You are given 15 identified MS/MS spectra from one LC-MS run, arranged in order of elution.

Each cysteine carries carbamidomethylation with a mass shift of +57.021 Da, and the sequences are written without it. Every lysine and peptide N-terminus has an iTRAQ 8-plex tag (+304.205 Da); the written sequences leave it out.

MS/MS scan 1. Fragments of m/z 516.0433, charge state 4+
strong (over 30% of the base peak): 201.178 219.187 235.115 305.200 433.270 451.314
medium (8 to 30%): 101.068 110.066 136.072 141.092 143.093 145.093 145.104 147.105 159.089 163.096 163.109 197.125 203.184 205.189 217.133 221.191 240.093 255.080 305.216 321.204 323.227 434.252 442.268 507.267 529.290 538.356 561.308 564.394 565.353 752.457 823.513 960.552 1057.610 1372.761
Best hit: QQQAMLPHAGMLK (almost certain, 99%)
Monoisotopic mass: 2060.1484 Da; Bond coverage: 7 of 12
Fragment assignments: 451.314 [y1], 433.270 [b1], 1057.610 [y7], 564.394 [y2], 752.457 [y4], 1372.761 [y10], 960.552 [y6]

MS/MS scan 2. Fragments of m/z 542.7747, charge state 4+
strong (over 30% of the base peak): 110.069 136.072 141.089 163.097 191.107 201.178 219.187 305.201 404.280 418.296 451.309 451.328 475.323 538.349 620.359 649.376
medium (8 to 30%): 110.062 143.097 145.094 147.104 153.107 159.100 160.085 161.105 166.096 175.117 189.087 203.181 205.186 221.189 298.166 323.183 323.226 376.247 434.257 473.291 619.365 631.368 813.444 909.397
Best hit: LGSSYLGSDDDTDSK (highly likely, 90%)
Monoisotopic mass: 2167.0742 Da; Bond coverage: 4 of 14
Fragment assignments: 538.349 [y2], 418.296 [b1], 475.323 [b2], 649.376 [b4], 631.368 [b4-H2O]

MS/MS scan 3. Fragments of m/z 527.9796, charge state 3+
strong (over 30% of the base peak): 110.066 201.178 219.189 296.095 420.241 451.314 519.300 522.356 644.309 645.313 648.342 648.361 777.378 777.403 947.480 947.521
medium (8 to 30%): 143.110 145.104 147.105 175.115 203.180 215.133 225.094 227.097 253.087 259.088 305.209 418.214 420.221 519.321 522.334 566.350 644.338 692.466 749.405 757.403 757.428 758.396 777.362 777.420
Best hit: DVEEIGIAK (almost certain, 99%)
Monoisotopic mass: 1580.9235 Da; Bond coverage: 8 of 8
Fragment assignments: 451.314 [y1], 522.356 [y2], 420.241 [b1], 777.403 [b4], 648.342 [b3], 947.480 [b6], 519.300 [b2], 692.466 [y4]

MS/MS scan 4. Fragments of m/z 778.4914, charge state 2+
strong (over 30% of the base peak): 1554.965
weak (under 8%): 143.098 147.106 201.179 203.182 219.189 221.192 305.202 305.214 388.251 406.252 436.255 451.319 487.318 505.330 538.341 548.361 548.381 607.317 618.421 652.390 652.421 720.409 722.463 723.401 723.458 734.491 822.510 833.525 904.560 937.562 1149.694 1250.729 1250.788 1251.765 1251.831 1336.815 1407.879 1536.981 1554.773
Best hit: TFVAVSVPK (highly likely, 90%) / TVISQALSK via the M+1 peak (less likely, 10%)
Monoisotopic mass: 1554.9595 Da; Bond coverage: 6 of 8
Fragment assignments under the best match: 451.319 [y1], 406.252 [b1], 548.381 [y2], 652.390 [b3], 822.510 [b5], 833.525 [y5], 904.560 [y6]

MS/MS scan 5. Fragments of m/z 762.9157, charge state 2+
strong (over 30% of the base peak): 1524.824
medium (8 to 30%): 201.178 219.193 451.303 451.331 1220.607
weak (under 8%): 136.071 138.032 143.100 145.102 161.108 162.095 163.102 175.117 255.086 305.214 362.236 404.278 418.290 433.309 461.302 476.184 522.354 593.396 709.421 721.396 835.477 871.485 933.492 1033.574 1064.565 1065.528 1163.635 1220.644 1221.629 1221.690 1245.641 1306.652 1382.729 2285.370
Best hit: GVMEIVVTGCR (highly likely, 90%)
Monoisotopic mass: 1523.8107 Da; Bond coverage: 5 of 10
Fragment assignments: 1524.824 [prec], 461.302 [b2], 305.214 [cleaved tag], 933.492 [y8], 362.236 [b1], 433.309 [a2], 721.396 [b4], 476.184 [y4-NH3], 175.117 [y1]

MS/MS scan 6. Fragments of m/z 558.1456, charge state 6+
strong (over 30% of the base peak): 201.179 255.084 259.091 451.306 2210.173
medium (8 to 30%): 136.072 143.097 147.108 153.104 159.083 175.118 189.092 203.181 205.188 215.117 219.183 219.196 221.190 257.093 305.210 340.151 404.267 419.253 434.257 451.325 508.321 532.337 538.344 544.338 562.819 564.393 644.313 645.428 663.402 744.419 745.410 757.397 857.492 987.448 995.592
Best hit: EKEEVTVDREVDDGIETVQLK (highly likely, 90%)
Monoisotopic mass: 3342.8287 Da; Bond coverage: 6 of 20
Fragment assignments: 2210.173 [b14], 451.325 [y1], 305.210 [cleaved tag], 434.257 [b1], 995.592 [b3], 562.819 [b4^2], 564.393 [y2]

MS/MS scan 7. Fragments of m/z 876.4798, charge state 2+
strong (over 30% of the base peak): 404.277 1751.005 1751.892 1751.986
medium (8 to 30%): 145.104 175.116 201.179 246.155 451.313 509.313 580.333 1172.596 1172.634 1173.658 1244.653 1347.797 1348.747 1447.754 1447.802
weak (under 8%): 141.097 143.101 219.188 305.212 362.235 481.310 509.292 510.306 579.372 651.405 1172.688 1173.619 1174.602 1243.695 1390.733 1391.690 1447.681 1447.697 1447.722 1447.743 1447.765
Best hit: GFAPQQLSMIEAR (highly likely, 90%)
Monoisotopic mass: 1750.9343 Da; Bond coverage: 5 of 12
Fragment assignments: 580.333 [b3], 175.116 [y1], 246.155 [y2], 1172.596 [y10], 509.313 [b2], 481.310 [a2], 362.235 [b1], 305.212 [cleaved tag], 1390.733 [y12]

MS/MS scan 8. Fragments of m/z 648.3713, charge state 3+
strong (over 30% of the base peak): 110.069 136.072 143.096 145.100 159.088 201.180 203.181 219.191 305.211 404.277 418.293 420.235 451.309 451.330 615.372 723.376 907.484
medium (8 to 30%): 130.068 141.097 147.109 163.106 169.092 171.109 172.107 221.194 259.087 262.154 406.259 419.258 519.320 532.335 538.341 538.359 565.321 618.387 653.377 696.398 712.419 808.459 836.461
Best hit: EMTGLAIGVANMK (highly likely, 90%)
Monoisotopic mass: 1942.0841 Da; Bond coverage: 4 of 12
Fragment assignments: 305.211 [cleaved tag], 907.484 [b6], 723.376 [b4], 836.461 [b5], 696.398 [y3], 808.459 [a5], 406.259 [a1]

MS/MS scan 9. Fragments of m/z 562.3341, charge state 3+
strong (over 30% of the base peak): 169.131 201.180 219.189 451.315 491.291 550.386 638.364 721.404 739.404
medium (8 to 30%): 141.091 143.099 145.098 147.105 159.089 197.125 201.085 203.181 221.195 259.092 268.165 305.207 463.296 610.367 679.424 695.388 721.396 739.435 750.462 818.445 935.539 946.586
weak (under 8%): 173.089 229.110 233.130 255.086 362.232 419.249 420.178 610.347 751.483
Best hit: WFTPVAEVK (almost certain, 99%)
Monoisotopic mass: 1683.9810 Da; Bond coverage: 7 of 8
Fragment assignments: 451.315 [y1], 491.291 [b1], 638.364 [b2], 739.404 [b3], 550.386 [y2], 750.462 [y4], 463.296 [a1], 268.165 [internal-PVA], 201.085 [internal-AE], 679.424 [y3], 159.089 [immonium W], 818.445 [b4-H2O], 935.539 [b5], 610.367 [a2], 946.586 [y6], 721.396 [b3-H2O]

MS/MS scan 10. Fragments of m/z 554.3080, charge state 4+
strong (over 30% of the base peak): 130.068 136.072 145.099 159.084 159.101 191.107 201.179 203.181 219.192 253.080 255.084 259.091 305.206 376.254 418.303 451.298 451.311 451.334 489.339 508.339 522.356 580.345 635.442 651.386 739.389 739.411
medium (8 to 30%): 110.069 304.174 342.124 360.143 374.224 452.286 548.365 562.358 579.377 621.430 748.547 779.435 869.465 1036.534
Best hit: FQAQADAVNLICGAK (almost certain, 99%)
Monoisotopic mass: 2213.2088 Da; Bond coverage: 9 of 14
Fragment assignments: 451.311 [y1], 522.356 [y2], 580.345 [b2], 739.411 [y4], 651.386 [b3], 779.435 [b4], 579.377 [y3], 452.286 [b1], 562.358 [y3-NH3], 1036.534 [b7]

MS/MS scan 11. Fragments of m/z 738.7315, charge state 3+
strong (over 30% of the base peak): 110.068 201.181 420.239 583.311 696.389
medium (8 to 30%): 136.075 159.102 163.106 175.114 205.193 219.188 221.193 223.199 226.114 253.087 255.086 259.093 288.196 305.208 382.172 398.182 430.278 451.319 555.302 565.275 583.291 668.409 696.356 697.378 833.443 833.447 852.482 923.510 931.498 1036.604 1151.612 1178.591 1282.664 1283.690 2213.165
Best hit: DYIHVMDLADGHIAALR (almost certain, 99%)
Monoisotopic mass: 2213.1570 Da; Bond coverage: 10 of 16
Fragment assignments: 696.389 [b3], 420.239 [b1], 583.311 [b2], 1178.591 [b7], 136.075 [immonium Y], 923.510 [y9], 1282.664 [y12], 833.447 [b4], 1151.612 [y11], 852.482 [y8], 430.278 [y4], 1036.604 [y10], 555.302 [a2]

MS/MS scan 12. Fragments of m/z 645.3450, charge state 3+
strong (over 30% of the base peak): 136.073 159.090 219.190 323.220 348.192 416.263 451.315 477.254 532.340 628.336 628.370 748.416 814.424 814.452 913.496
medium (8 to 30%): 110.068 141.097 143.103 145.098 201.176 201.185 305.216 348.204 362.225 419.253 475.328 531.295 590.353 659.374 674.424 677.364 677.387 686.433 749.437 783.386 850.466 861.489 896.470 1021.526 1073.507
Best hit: GDLSALCVWPDQIR (almost certain, 99%)
Monoisotopic mass: 1933.0034 Da; Bond coverage: 10 of 13
Fragment assignments: 628.336 [y5], 159.090 [immonium W], 416.263 [y3], 748.416 [b5], 477.254 [b2], 913.496 [y7], 814.424 [y6], 659.374 [b4-H2O], 305.216 [cleaved tag], 861.489 [b6], 1073.507 [y8], 677.387 [b4], 590.353 [b3], 1021.526 [b7], 896.470 [y7-NH3], 531.295 [y4]

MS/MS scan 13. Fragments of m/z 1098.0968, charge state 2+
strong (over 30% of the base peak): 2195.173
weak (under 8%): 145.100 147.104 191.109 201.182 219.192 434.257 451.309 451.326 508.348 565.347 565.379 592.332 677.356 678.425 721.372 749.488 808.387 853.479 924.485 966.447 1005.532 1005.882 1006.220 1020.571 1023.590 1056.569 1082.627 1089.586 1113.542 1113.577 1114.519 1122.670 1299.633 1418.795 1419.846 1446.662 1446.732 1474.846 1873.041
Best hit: EGTESSAFWFALGGK (almost certain, 99%)
Monoisotopic mass: 2194.1520 Da; Bond coverage: 9 of 14
Fragment assignments: 2195.173 [prec], 434.257 [b1], 451.326 [y1], 1446.662 [b10], 1082.627 [y7], 1299.633 [b9], 749.488 [y5], 1113.542 [b8], 721.372 [b4], 592.332 [b3], 1089.586 [prec-NH3^2], 808.387 [b5], 508.348 [y2]

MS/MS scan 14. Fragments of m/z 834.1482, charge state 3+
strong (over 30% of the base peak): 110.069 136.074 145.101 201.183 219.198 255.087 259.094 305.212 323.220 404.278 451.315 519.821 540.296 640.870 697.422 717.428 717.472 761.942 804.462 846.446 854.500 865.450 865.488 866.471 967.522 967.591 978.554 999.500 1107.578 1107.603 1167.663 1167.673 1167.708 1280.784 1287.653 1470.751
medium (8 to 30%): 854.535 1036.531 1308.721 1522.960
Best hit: VEIAHIAELIELPIDHVER (almost certain, 99%)
Monoisotopic mass: 2499.4004 Da; Bond coverage: 10 of 18
Fragment assignments: 1167.663 [b8], 854.500 [b5], 978.554 [y8], 540.296 [y4], 404.278 [b1], 110.069 [immonium H], 1107.578 [y9], 305.212 [cleaved tag], 865.450 [y7], 967.591 [b6], 640.870 [b9^2], 761.942 [b11^2], 697.422 [b10^2], 519.821 [b7^2]

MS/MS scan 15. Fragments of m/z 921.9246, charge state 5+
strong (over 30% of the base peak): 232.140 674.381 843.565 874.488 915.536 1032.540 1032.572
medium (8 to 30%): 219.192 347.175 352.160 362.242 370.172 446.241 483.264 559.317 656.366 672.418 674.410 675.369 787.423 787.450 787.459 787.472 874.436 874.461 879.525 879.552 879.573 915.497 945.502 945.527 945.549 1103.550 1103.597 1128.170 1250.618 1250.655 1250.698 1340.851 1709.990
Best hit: GPSQIQPSILKPDITAPGTNILAAYSLFASASDILVDGR (highly likely, 90%)
Monoisotopic mass: 4604.5315 Da; Bond coverage: 14 of 38
Fragment assignments: 674.381 [b4], 232.140 [y2], 915.536 [b6], 1032.540 [y10], 843.565 [internal-PSILK], 1250.655 [y12], 874.461 [y8], 1128.170 [b16^2], 945.502 [y9], 879.552 [b11^2], 446.241 [y4], 370.172 [internal-PGTN], 787.423 [y7], 559.317 [y5], 1103.550 [y11], 656.366 [b4-H2O], 787.459 [b5]

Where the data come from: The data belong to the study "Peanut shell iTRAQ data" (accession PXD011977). Sampled organism(s): Arachis hypogaea. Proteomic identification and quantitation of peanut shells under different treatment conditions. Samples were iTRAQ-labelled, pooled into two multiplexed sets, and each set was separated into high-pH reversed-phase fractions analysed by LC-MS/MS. Recorded for this sample: run type: fraction series; material: shell; extract: high-pH reversed-phase peptide fraction; itraq channels: mixed treatment conditions. The sample was digested using trypsin. Spectra were acquired on TripleTOF 5600.